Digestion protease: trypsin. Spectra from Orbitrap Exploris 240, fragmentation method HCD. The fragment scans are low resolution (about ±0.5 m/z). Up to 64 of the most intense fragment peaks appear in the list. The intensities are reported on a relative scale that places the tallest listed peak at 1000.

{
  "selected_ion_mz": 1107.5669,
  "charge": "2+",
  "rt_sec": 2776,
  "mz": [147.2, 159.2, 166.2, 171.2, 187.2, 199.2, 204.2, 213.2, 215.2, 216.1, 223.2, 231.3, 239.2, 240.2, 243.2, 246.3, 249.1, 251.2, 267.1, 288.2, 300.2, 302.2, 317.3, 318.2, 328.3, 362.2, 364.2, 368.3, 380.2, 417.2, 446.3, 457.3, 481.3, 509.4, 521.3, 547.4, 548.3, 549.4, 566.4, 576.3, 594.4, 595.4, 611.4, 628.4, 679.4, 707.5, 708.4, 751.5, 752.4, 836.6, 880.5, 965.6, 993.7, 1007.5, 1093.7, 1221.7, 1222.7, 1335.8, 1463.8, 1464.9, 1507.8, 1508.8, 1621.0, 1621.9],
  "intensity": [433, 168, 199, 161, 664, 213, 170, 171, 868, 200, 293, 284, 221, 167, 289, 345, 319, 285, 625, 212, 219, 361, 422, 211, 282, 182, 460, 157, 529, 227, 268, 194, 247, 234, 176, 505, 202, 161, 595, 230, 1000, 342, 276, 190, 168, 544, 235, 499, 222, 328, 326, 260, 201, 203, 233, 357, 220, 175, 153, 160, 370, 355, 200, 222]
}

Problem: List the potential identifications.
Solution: {"TLIEHIEEQQLEGFTEAVK": 0.99}

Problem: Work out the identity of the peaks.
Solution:
y1: 147.2
y2: 246.3
y3: 317.3
y4: 446.3
y5: 547.4
y7: 751.5
y8: 880.5
y9: 993.7
y13: 1507.8
y14: 1621.0
b2: 215.2
b3: 328.3
b4: 457.3
b5: 594.4
b6: 707.5
b7: 836.6
b8: 965.6
b9: 1093.7
b10: 1221.7
b10++: 611.4
b12: 1463.8
b5-H2O: 576.3
a2: 187.2
a6: 679.4
a3 or y3-NH3: 300.2
y5 isotope: 548.3
b5 isotope: 595.4
b6 isotope: 708.4
y7 isotope: 752.4
b10 isotope: 1222.7
b12 isotope: 1464.9
y13 isotope: 1508.8
y14 isotope: 1621.9

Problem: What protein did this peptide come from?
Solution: Alpha-soluble NSF attachment protein (552830, A0A7M7GZ79), residues 244 to 262.

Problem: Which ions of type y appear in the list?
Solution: y1, y2, y3, y4, y5, y7, y8, y9, y13 and y14.

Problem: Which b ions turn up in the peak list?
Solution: b2, b3, b4, b5, b6, b7, b8, b9, b10 and b12.